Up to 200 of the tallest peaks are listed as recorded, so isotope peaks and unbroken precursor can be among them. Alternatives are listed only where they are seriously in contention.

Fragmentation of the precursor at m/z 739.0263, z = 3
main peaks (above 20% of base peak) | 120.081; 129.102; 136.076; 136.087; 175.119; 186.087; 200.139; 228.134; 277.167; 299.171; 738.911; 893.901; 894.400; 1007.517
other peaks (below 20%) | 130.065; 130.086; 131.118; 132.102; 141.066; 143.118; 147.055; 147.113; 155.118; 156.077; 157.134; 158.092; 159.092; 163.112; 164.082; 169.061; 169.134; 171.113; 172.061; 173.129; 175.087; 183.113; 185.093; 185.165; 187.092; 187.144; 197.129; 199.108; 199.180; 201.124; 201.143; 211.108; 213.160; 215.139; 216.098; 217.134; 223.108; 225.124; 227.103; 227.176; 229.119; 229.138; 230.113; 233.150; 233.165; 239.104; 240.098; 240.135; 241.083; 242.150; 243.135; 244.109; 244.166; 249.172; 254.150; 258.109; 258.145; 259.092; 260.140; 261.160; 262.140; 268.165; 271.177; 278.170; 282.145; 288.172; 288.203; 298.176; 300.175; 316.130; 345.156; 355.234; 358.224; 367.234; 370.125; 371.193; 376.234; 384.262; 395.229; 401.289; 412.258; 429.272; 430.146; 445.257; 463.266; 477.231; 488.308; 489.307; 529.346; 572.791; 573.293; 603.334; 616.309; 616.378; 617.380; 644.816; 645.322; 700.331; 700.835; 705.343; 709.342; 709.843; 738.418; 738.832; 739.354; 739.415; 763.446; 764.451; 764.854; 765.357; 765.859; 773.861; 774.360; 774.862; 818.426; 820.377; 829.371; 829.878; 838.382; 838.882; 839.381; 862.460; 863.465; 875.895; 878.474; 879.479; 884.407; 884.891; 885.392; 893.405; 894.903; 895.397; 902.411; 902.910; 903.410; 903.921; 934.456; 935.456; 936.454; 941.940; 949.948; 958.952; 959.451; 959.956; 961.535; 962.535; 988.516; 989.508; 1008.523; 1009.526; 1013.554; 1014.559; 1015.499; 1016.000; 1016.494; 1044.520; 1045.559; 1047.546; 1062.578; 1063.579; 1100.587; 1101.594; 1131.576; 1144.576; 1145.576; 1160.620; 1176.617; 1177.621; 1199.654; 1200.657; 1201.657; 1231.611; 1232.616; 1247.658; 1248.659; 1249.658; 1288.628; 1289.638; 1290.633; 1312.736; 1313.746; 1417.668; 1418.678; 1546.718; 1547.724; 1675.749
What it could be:
  ANLLQEEEGSHEDFSQLLR: 99%
Formula: C94H147N27O35
Monoisotopic mass: 2214.0553 Da
Error: +0.8 ppm
Bond coverage: 17 of 18
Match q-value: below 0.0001
Protein: Nesprin-3 (SYNE3, Q6ZMZ3)
Protein positions: 793-811
Neutral mass: 2214.057 Da
Marked peaks: b2 (186.087); y15-NH3++ (893.901); b3 (299.171); y15-NH3++ isotope (894.400); int NL-CO (200.139); y8 (1007.517); Imm-F (120.081); int NL (228.134); y1 (175.119); y15-H2O++ (893.405); y16++ (958.952); y14++ (838.382); y14++ isotope (838.882); y16++ isotope (959.451); y15++ (902.411); y6 (763.446); b2-NH3 (169.061); y15-NH3++ 2nd isotope (894.903); y7 (878.474); y11 (1288.628); y15++ isotope (902.910); y9 (1144.576); y13++ isotope (774.360); int LL-CO (199.180); y8 isotope (1008.523); y10 (1231.611); y11 isotope (1289.638); y9++ (572.791); y14-H2O++ isotope (829.878); y7 isotope (879.479); y14-H2O++ (829.371); y5 (616.378); y15++ 2nd isotope (903.410); y16++ 2nd isotope (959.956); y12-H2O++ (700.331); y14++ 2nd isotope (839.381); y12++ (709.342); y13-H2O++ (764.854); b3 isotope (300.175); y11++ (644.816); y9 isotope (1145.576); a2 (158.092); a3 (271.177); y13++ (773.861); y12++ isotope (709.843); int LQ (242.150); int EE-H2O (241.083); b2 isotope (187.092); y2 (288.203); y15-NH3++ 3rd isotope (895.397); y13-H2O++ isotope (765.357); int NL-CO isotope (201.143); int EE (259.092); y11++ isotope (645.322); y17++ isotope (1016.000); y11 2nd isotope (1290.633); y12 (1417.668); int LL (227.176); y9++ isotope (573.293); y6 isotope (764.451); y13-H2O++ 2nd isotope (765.859); int QE (258.109); y8-H2O (989.508); y8 2nd isotope (1009.526); y12 isotope (1418.678); b3-NH3 (282.145); y10 isotope (1232.616); y4 (529.346); int NL isotope (229.138); y13 isotope (1547.724); y17++ 2nd isotope (1016.494); int SQ (216.098); y10++ (616.309); b4 (412.258); y16-H2O++ (949.948); y17++ (1015.499); y12-H2O++ isotope (700.835); y14 (1675.749); y3-NH3 (384.262); y3 (401.289); int QE-H2O (240.098); y13 (1546.718); int LQE (371.193); int LLQ (355.234); b4-NH3 (395.229); y13++ 2nd isotope (774.862); int QE-CO (230.113); y5 isotope (617.380)

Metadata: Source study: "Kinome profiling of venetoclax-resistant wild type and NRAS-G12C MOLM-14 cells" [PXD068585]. Sample organism: Homo sapiens. Experimental condition: strain: MOLM-14; material: cells; genotype: NRAS G12C; extract: multiplexed kinase inhibitor bead enrichment. Protease for the digest: trypsin. Tandem mass spectra were obtained on Q Exactive HF by means of HCD fragmentation.